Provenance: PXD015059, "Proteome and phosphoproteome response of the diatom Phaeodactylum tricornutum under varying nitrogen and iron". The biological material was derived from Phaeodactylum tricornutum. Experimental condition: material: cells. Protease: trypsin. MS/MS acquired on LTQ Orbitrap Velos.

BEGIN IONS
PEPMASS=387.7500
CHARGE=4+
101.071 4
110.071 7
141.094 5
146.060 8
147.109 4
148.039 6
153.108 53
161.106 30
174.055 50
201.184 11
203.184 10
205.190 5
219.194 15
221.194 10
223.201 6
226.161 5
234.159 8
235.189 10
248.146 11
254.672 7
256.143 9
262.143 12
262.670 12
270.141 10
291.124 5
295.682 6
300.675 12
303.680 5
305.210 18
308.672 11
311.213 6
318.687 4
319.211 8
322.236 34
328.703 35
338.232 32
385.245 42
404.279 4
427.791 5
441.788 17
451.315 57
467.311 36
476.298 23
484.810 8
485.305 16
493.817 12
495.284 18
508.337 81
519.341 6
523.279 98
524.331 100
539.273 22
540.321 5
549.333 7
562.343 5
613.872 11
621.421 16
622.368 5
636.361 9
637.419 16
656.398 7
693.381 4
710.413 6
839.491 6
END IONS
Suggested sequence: (+304.21)-TIHLISQK(+304.21) (very strong, 98%)
Error: +3.4 ppm
Intensity explained: 23%
Backbone bonds with an ion: 6 of 7
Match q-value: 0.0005
Precursor neutral mass: 1546.971 Da
Residues whose order the peaks leave open: T1-I2
Peak identities: 101.07: Q immonium, 110.07: H immonium, 226.16: y1++, 305.21: whole tag, 328.70: b3++, 385.25: b4++, 441.79: b5++, 451.32: y1, 476.30: b6-H2O++, 485.31: b6++, 519.34: b2, 540.32: b7-H2O++, 549.33: b7++, 562.34: y2-NH3, 656.40: b3